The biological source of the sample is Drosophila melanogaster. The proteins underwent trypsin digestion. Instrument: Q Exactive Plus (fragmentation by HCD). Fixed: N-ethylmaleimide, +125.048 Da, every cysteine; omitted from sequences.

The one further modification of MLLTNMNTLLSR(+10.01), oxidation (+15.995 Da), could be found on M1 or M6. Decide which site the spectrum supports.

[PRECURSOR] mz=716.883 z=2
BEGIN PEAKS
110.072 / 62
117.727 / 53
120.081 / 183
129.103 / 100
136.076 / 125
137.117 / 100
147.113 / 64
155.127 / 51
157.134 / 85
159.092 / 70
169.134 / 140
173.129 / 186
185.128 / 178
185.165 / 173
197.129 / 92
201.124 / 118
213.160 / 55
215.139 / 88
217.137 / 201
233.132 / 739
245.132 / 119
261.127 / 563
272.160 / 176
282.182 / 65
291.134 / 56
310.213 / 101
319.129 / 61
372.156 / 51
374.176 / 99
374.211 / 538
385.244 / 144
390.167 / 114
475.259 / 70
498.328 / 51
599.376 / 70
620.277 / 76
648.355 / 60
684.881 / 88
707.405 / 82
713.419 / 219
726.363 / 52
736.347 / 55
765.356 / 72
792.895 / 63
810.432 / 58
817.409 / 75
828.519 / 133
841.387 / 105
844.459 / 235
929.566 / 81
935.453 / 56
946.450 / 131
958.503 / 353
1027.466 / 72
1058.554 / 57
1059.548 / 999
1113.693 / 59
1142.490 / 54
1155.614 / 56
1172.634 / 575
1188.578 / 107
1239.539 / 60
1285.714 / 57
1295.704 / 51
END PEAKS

Answer: M1 (M(+15.99)LLTNMNTLLSR(+10.01)). b2 at 261.127, y9 at 1059.548 and y10 at 1172.634 will fit M1 but will not fit M6.

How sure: 99%
Fragment annotation: {"y1": 185.128, "y2": 272.160, "y3": 385.244, "y4": 498.328, "y5": 599.376, "y6": 713.419, "y7": 844.459, "y8": 958.503, "y9": 1059.548, "y10": 1172.634, "y11": 1285.714, "b2": 261.127, "b3": 374.211, "b4": 475.259, "y10-NH3": 1155.614, "b2-CH4SO": 197.129, "b3-CH4SO": 310.213, "a2": 233.132, "precursor-CH4SO^2+": 684.881, "int. LS-CO": 173.129, "int. LS": 201.124, "int. LT": 215.139}